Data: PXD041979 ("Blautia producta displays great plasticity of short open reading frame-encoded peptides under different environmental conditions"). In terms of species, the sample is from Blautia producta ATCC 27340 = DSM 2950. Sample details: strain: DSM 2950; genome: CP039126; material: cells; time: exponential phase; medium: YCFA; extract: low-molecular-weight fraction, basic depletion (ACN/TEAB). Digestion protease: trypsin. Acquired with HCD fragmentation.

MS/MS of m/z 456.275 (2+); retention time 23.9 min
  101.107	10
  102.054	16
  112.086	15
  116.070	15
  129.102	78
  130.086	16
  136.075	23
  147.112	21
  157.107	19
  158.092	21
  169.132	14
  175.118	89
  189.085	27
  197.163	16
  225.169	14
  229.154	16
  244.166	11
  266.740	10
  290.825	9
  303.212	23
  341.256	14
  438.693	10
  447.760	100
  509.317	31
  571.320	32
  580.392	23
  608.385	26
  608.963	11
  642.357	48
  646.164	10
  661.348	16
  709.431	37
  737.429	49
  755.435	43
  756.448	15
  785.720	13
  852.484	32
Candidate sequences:
* RLAPAVER, probability 99%
Modifications: none
Bonds covered: 6 of 7
Source protein: Thioredoxin (trxA, A0ABX6J7J3)
Species: Blautia producta
Measured neutral mass: 910.535 Da
Fragment matches:
  101.107	10 [?]
  102.054	16 [Imm-E]
  112.086	15 [Imm-R-NH3]
  116.070	15 [?]
  129.102	78 [?]
  130.086	16 [?]
  136.075	23 [?]
  147.112	21 [?]
  157.107	19 [y1-H2O+]
  158.092	21 [y1-NH3+]
  169.132	14 [?]
  175.118	89 [y1+]
  189.085	27 [?]
  197.163	16 [?]
  225.169	14 [?]
  229.154	16 [?]
  244.166	11 [?]
  266.740	10 [?]
  290.825	9 [?]
  303.212	23 [?]
  341.256	14 [?]
  438.693	10 [?]
  447.760	100 [prec-NH3++]
  509.317	31 [b5+]
  571.320	32 [y5+]
  580.392	23 [a6+]
  608.385	26 [b6+]
  608.963	11 [?]
  642.357	48 [y6+]
  646.164	10 [?]
  661.348	16 [?]
  709.431	37 [a7+]
  737.429	49 [b7+]
  755.435	43 [y7+]
  756.448	15 [?]
  785.720	13 [?]
  852.484	32 [?]